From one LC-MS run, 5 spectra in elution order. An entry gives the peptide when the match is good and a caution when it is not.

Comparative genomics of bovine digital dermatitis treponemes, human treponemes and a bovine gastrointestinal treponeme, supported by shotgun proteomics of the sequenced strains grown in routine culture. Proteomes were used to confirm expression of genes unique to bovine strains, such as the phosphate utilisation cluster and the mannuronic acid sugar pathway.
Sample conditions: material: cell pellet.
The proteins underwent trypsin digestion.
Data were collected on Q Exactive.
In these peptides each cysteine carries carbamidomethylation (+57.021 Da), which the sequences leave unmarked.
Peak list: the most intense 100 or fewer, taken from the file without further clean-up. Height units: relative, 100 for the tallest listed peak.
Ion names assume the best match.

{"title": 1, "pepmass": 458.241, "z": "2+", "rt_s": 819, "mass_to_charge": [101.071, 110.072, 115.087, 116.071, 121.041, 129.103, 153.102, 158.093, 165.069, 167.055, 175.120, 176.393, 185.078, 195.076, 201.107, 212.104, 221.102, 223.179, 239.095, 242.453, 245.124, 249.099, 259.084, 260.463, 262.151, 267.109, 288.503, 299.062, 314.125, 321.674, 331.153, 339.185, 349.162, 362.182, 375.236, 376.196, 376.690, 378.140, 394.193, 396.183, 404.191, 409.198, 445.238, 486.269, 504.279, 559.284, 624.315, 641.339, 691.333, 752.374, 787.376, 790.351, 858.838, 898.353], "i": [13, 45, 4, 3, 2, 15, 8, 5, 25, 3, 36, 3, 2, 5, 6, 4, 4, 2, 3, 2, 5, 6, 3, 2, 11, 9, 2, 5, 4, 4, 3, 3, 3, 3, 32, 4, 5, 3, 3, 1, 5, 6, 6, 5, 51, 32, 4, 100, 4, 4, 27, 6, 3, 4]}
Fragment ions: 175.120 is y1; 559.284 is y5; 787.376 is y7; 394.193 is y7 2+; 158.093 is y1-NH3; 339.185 is b3-H2O; 362.182 is b7-H2O 2+
Candidate sequences:
- KPMPATDR - low

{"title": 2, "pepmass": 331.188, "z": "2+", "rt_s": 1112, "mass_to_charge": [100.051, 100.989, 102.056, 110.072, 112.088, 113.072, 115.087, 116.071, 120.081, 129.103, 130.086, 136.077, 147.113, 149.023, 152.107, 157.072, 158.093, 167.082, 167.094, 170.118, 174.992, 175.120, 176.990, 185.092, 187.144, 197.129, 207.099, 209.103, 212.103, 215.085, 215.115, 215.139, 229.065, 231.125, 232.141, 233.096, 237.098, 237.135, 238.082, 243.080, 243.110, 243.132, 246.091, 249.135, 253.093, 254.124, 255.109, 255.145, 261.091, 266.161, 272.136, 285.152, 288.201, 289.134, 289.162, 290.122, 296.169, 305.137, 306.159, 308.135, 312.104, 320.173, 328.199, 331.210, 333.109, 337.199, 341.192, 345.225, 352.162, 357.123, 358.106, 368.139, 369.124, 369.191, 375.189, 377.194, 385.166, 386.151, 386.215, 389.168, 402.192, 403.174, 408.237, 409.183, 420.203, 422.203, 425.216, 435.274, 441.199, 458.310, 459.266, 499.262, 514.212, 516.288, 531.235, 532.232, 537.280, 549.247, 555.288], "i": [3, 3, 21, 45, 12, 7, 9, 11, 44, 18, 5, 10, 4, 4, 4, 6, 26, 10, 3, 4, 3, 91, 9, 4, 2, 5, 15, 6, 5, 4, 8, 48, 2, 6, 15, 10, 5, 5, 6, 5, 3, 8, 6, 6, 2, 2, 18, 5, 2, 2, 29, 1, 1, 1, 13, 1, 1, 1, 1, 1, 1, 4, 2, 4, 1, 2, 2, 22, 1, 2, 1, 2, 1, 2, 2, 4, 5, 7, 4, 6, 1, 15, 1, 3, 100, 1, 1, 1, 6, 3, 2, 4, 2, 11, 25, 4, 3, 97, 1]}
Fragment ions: no ion series assigned
Candidate sequences: unassigned

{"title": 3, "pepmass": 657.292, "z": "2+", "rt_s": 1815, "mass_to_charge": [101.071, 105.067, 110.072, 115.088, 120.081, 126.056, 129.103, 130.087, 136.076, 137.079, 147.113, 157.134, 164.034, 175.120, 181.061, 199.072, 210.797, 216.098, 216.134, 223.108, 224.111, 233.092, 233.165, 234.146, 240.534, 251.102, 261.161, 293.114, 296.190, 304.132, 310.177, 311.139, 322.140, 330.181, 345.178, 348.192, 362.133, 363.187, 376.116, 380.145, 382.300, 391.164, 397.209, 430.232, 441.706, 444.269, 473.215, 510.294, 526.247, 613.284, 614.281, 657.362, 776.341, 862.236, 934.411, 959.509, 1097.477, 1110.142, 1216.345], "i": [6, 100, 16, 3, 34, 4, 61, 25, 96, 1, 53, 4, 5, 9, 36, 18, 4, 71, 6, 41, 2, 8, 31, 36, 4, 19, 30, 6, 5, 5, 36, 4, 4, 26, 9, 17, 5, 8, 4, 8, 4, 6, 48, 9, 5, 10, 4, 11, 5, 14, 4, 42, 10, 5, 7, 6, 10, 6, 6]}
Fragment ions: no ion series assigned
Candidate sequences: unknown
Part of the spectrum fits: SQYSAYSYESK/2 at m/z 656.79, with 147.113 is y1; 216.098 is b2; 234.146 is y2; 363.187 is y3; 526.247 is y4; 613.284 is y5; 776.341 is y6; 934.411 is y8; 1097.477 is y9

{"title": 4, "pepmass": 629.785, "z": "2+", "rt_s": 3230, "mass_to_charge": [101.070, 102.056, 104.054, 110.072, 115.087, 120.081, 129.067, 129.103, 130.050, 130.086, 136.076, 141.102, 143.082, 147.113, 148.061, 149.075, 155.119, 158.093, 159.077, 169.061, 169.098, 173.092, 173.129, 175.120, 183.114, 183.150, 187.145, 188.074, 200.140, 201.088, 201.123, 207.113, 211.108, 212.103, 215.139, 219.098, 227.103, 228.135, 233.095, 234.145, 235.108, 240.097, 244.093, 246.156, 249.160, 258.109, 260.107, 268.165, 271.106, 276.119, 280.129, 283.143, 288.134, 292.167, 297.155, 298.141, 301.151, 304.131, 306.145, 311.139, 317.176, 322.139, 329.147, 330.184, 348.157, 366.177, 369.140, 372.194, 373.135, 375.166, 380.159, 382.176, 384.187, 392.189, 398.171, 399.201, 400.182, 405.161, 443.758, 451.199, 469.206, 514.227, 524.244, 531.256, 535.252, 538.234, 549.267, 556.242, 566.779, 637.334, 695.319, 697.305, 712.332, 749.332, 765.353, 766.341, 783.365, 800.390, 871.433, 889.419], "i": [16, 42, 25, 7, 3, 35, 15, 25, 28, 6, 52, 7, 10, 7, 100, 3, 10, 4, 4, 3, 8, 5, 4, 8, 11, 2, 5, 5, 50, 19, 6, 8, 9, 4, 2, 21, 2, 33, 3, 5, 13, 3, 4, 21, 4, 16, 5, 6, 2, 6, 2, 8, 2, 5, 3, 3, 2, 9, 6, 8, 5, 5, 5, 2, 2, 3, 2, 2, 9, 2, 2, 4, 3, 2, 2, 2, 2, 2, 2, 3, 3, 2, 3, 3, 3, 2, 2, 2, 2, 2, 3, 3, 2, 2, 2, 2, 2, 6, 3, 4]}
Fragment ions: 148.061 is y1; 219.098 is y2; 276.119 is y3; 405.161 is y4; 228.135 is b2; 549.267 is b5; 712.332 is b6; 783.365 is b7; 130.050 is y1-H2O; 201.088 is y2-H2O; 258.109 is y3-H2O; 211.108 is b2-NH3; 297.155 is b3-H2O; 298.141 is b3-NH3; 384.187 is b4-H2O; 531.256 is b5-H2O; 765.353 is b7-H2O; 766.341 is b7-NH3; 200.140 is a2; 101.070 is internal GA-CO; 115.087 is internal AA-CO; 129.067 is internal GA; 143.082 is internal AA; 173.129 is internal LS-CO; 183.114 is internal LS-H2O; 201.123 is internal LS; 207.113 is internal SF-CO; 235.108 is internal SF; 283.143 is internal FY-CO; 304.131 is internal SSF-H2O; 306.145 is internal YAA; 311.139 is internal FY; 322.139 is internal SSF; 329.147 is internal AAEG; 380.159 is internal SFY-H2O; 382.176 is internal FYA; 398.171 is internal SFY; 469.206 is internal SFYA; 102.056 is imm. E; 120.081 is imm. F; 136.076 is imm. Y
Candidate sequences:
- NLSSFYAAEGAE - high
Share of listed intensity explained: 67%; Order not fixed by the main ion series: N1-L2, S3-F5

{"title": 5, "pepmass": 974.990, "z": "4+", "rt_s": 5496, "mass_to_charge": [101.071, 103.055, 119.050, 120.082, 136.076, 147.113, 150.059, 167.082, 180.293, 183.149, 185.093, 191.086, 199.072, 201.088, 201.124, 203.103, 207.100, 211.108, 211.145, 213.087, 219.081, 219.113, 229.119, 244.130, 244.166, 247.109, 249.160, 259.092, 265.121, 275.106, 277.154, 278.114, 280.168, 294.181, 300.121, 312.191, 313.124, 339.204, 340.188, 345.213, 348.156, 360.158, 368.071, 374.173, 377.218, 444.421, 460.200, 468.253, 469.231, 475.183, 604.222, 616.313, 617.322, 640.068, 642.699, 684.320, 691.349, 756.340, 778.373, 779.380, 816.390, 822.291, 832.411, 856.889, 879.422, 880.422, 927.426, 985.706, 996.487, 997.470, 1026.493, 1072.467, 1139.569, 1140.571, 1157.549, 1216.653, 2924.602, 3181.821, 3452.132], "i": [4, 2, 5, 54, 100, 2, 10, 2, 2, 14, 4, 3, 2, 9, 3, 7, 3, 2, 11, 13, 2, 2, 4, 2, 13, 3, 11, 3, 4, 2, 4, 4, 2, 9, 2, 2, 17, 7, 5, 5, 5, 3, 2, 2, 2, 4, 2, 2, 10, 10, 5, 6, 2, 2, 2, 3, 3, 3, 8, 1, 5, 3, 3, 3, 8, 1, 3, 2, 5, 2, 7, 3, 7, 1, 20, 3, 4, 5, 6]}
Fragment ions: 147.113 is y1; 244.166 is y2; 345.213 is y3; 691.349 is y7; 778.373 is y8; 879.422 is y9; 1026.493 is y10; 1139.569 is y11; 277.154 is b2; 996.487 is b8; 616.313 is y6-H2O; 249.160 is a2; 183.149 is internal PL-CO; 185.093 is internal TT-H2O; 201.088 is internal EA; 203.103 is internal TT; 211.145 is internal PL; 244.130 is internal TAA; 247.109 is internal TY-H2O; 265.121 is internal TY; 278.114 is internal YN; 294.181 is internal PLT-H2O; 312.191 is internal PLT; 339.204 is internal PLQ; 340.188 is internal EPL; 684.320 is internal PLQETD; 101.071 is imm. Q; 120.082 is imm. F; 136.076 is imm. Y; 617.322 is y6-H2O isotope; 779.380 is y8 isotope; 880.422 is y9 isotope; 1140.571 is y11 isotope
Candidate sequences:
- YIYNLEAEPLTTYFPLQETDTAAILFTSGTMGTPK - fairly high
Share of listed intensity explained: 62%; Order not fixed by the main ion series: Y1-I2, Y3-E8, P9-I24, G29-G32